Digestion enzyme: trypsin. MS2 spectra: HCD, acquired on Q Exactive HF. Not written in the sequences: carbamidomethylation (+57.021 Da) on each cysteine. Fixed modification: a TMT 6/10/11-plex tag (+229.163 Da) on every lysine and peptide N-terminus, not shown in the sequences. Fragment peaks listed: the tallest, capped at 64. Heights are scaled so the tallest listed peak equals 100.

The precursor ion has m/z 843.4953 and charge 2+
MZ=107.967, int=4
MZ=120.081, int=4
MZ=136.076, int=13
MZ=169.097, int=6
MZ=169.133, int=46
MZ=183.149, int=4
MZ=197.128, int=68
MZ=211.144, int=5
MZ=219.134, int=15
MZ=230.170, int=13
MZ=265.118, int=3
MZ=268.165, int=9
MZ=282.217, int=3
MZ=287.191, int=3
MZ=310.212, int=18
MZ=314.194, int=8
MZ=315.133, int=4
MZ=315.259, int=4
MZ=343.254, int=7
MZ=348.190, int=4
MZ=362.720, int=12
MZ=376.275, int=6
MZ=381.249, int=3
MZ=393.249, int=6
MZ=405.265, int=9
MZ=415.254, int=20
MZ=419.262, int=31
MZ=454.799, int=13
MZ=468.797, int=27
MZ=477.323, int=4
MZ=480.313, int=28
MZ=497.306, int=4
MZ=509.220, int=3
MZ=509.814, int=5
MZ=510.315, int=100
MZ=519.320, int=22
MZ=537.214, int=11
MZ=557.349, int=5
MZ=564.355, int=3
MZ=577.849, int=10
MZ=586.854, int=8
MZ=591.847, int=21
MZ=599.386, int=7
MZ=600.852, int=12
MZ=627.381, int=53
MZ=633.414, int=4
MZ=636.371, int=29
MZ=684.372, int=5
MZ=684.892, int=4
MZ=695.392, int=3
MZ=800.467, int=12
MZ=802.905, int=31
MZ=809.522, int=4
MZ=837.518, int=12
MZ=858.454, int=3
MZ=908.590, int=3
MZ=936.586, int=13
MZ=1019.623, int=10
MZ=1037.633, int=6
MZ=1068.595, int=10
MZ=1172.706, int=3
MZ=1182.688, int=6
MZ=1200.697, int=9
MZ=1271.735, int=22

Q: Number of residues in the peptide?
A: Peptide length = 13 residues.

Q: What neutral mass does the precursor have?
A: With 1.00728 as the proton mass, (m/z − 1.00728) × 2 = 1684.976 Da.

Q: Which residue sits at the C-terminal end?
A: Serine (S)

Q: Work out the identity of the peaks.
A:
y2: 219.134
y4: 415.254
b1: 343.254
b2: 480.313
b3: 627.381
b5: 837.518
b6: 936.586
b6(2+): 468.797
b7: 1037.633
b7(2+): 519.320
b8: 1200.697
b8(2+): 600.852
b9: 1271.735
b9(2+): 636.371
b10(2+): 684.892
b7-18: 1019.623
b7-18(2+): 510.315
b8-18: 1182.688
b8-18(2+): 591.847
a1: 315.259
a3: 599.386
a5: 809.522
a6: 908.590
a8: 1172.706
int AP: 169.097
int PV-28: 169.133
int PL-28: 183.149
int PV: 197.128
int PL: 211.144
int TY: 265.118
int APV: 268.165
int PLV: 310.212
int APVI: 381.249
imm. F: 120.081
imm. Y: 136.076
whole tag: 230.170

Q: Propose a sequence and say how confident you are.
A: IHFPLVTYAPVIS
Estimated probability: 0.99

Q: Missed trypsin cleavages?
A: Missed cleavages: none.

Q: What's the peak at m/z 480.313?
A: At m/z 480.313: b2, corresponding to the first 2 residues (IH), charge 1+.

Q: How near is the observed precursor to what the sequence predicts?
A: Using the theoretical m/z of 843.4950, one obtains an error of +0.3 ppm.

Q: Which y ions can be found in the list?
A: y2 and y4.